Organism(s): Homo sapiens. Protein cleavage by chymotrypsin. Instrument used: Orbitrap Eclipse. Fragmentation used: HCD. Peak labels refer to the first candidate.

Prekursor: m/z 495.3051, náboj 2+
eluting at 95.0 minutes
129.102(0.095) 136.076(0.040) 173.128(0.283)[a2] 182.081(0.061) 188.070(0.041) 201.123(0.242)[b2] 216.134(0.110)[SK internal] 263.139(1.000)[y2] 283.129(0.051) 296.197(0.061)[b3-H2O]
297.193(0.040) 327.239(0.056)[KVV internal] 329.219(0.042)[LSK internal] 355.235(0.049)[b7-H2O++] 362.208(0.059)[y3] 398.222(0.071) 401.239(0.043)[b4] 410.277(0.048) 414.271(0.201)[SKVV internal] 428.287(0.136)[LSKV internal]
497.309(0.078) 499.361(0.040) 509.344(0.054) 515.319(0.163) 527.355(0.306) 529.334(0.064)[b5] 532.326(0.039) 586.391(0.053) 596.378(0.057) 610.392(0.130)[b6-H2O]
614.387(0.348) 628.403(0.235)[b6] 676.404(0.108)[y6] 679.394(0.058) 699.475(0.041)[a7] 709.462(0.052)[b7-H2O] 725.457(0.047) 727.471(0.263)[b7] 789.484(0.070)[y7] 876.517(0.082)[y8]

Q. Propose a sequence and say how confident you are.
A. LSLSKVVPF, probability 99%

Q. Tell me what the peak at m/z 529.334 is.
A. The m/z 529.334 peak is b5, meaning the first 5 residues (LSLSK), charge 1+.

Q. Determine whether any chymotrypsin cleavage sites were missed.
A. Missed after L1 and L3; count 2.

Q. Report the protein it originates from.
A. Phosphatidylserine lipase ABHD16A (ABHD16A, O95870), residues 88 to 96.